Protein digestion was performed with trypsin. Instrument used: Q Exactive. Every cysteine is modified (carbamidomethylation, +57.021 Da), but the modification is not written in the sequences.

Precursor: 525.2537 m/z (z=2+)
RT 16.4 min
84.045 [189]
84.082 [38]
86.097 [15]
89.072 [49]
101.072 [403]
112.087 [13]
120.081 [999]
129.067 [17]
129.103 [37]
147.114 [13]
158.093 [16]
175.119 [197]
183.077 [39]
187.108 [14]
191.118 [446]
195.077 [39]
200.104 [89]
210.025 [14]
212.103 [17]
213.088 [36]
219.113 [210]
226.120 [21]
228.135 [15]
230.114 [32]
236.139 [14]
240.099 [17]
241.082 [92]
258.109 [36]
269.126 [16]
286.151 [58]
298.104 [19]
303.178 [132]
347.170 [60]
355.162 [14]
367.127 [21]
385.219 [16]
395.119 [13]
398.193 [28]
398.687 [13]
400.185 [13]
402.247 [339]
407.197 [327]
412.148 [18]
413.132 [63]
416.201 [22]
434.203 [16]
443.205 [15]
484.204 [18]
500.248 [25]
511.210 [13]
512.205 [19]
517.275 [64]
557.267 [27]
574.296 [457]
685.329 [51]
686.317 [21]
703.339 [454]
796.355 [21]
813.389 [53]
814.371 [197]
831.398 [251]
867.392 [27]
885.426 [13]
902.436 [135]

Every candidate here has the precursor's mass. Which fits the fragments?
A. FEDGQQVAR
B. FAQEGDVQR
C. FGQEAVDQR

B
b and y ions matched to peaks: 2 for A, 11 for B and 4 for C.

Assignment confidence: high, 99%
Fragment assignments:
immonium E-H2O: 84.045
immonium Q: 101.072
immonium R-NH3: 112.087
immonium F: 120.081
y1-NH3: 158.093
y1: 175.119
a2: 191.118
int(AQ): 200.104
b2: 219.113
int(VQ): 228.135
int(QE-CO): 230.114
int(QE-H2O): 240.099
int(QE): 258.109
y2-NH3: 286.151
y2: 303.178
b3: 347.170
y3-NH3: 385.219
int(GDVQ): 400.185
y3: 402.247
y7-H2O++: 407.197
y7++: 416.201
y8-NH3++: 443.205
y4-NH3: 500.248
y4: 517.275
y5-NH3: 557.267
y5: 574.296
y6-H2O: 685.329
y6-NH3: 686.317
y6: 703.339
y7-H2O: 813.389
y7-NH3: 814.371
y7: 831.398
y8: 902.436